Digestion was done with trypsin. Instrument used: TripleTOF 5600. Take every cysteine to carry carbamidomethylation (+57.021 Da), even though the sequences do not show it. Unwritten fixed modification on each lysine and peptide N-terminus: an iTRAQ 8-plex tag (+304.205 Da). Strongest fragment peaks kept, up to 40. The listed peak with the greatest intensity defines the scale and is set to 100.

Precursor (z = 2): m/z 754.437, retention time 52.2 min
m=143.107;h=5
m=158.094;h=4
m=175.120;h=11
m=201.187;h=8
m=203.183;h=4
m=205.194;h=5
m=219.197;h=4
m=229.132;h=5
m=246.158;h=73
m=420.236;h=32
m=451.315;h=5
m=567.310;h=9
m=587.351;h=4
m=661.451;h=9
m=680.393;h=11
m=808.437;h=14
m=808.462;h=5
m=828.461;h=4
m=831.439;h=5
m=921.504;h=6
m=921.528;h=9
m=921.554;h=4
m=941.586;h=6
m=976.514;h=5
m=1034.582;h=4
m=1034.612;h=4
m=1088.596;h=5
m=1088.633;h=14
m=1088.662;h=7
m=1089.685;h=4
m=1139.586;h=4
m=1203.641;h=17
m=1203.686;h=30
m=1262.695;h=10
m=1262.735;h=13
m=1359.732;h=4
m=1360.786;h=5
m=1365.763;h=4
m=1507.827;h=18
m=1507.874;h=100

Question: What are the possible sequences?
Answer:
#1 DFLQLILDAR (prob. 99%)

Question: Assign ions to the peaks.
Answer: 158.094 y1-NH3; 175.120 y1; 229.132 y2-NH3; 246.158 y2; 420.236 b1; 567.310 b2; 587.351 y5; 680.393 b3; 808.462 b4; 921.528 b5; 941.586 y8; 1034.612 b6; 1088.633 y9; 1262.735 b8; 1507.874 p

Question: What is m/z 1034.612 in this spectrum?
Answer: Assignment for m/z 1034.612: b6, i.e. the first 6 residues (DFLQLI), charge 1+.

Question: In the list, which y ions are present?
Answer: y1, y2, y5, y8 and y9.